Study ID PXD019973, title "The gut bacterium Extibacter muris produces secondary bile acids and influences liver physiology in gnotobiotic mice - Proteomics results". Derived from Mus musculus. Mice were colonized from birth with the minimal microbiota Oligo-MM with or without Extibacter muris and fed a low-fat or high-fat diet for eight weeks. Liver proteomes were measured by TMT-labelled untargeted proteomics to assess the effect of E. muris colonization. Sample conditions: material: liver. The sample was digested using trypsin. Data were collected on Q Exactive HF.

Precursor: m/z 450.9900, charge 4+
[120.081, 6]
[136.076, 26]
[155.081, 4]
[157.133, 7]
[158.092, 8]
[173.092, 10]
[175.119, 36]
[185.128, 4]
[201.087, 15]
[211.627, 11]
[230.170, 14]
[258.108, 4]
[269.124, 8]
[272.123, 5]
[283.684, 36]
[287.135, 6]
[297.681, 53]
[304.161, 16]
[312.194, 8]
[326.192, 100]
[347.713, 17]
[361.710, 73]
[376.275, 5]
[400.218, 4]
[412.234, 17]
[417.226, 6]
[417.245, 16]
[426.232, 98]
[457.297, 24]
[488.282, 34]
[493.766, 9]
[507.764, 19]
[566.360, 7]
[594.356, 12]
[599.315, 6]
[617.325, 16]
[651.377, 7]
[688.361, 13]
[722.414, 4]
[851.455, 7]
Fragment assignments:
  175.12 y1 +R
  304.16 y2 +E
  417.25 y3 +L
  488.28 y4 +A
  617.33 y5 +E
  688.36 y6 +A
  457.30 b3 +(+229.16)-IGG
  594.36 b4 +H
  297.68 b4^2
  651.38 b5 +G
  326.19 b5^2
  722.41 b6 +A
  361.71 b6^2
  851.46 b7 +E
  426.23 b7^2
  507.76 b8^2 +Y
  158.09 y1-NH3
  287.14 y2-NH3
  400.22 y3-NH3
  599.32 y5-H2O
  417.23 b7-H2O^2
  566.36 a4
  157.13 internal-AL-CO
  173.09 internal-AE-CO
  185.13 internal-AL
  201.09 internal-AE
  258.11 internal-GAE
  272.12 internal-AEA
  136.08 Imm-Y
  230.17 tag ion
Peptide: (+229.16)-IGGHGAEYVAEALER (prob. 99%)
Modifications: a TMT 6/10/11-plex tag on the N-terminus; Precursor error: -3.3 ppm; Explained intensity: 84%; Bonds covered: 12 of 14; From protein: Alpha-globin (Hbat1, A8DUV1); Residues: 18-32; Protein's organism: Mus musculus; Precursor neutral mass: 1799.931 Da